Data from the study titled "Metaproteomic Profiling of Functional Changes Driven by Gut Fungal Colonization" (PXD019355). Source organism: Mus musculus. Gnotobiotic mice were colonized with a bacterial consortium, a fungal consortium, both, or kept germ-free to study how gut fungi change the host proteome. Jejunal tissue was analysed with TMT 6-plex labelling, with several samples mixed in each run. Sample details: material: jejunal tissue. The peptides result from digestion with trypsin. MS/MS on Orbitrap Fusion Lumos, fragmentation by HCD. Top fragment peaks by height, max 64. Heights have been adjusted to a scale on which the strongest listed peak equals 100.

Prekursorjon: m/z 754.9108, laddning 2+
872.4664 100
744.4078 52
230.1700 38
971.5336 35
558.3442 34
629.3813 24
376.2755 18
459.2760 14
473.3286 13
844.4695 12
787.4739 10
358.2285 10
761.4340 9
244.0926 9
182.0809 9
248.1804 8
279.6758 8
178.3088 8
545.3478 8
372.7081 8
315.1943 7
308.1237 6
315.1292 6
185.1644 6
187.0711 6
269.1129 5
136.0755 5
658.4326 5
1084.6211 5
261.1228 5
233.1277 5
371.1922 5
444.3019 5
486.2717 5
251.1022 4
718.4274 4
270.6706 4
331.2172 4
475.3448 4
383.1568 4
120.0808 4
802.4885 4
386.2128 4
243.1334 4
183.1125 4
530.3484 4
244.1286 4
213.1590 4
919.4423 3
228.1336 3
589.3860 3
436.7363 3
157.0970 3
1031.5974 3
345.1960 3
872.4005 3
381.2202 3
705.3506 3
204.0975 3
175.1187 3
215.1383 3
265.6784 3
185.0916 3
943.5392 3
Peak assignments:
y1+: 182.0809
y2+: 269.1129
b1+: 358.2285
b2+: 459.2760
b3+: 558.3442
b4+: 629.3813
b5+: 744.4078
b6+: 872.4664
b7+: 971.5336
b8+: 1084.6211
y2-H2O+: 251.1022
y3-H2O+: 308.1237
a3+: 530.3484
a6+: 844.4695
a7+: 943.5392
internal-VG: 157.0970
internal-VL-CO: 185.1644
internal-AD: 187.0711
internal-VL: 213.1590
internal-QV: 228.1336
internal-DQ: 244.0926
internal-VGS: 244.1286
internal-ADQ: 315.1292
imm. Y: 136.0755
tag ion: 230.1700
Interpretation: (+229.16)-QTVADQVLVGSY
Reliability: very high, 99%
Modified residues: a TMT 6/10/11-plex tag on the N-terminus
Mass error: -1.0 ppm
Bonds covered: 10 of 11
Protein: Eukaryotic translation initiation factor 6 (Eif6, O55135)
Residues: 140-151
Organism: Mus musculus
Observed mass: 1507.807 Da
Order not fixed by the main ion series: V9-G10